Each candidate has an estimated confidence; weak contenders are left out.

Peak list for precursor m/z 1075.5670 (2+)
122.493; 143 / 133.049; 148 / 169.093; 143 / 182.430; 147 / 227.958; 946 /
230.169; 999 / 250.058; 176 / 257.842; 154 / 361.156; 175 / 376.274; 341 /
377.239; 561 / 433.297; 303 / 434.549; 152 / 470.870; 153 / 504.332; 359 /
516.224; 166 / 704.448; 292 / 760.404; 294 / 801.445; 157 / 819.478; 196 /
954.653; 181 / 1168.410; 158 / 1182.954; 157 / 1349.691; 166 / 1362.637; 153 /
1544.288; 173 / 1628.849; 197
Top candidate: (tmt)-FPNNVEENC(cam)ISIAGK(tmt) - probable, 90%
Chemical formula: C88[13C]8H154N22[15N]2O29S | Bond coverage: 6 of 14 | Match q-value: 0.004
Peak annotations: {"y(1)": 376.274, "y(2)": 433.297, "y(3)": 504.332, "y(5)": 704.448, "y(10)": 1349.691, "b(1)": 377.239, "b(5)": 801.445, "C(cam)IS internal": 361.156, "tag ion": 230.169}

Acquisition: The specimen is from Drosophila melanogaster. Recorded for this sample: material: embryos; time: 18-24 h after egg laying; extract: anti-HA immunoprecipitation; mixed conditions: BRWD3-HA IP and Oregon-R control IP, 3 replicates each. Proteins were cut into peptides with trypsin. Acquisition details: instrument Orbitrap Fusion, fragmentation HCD.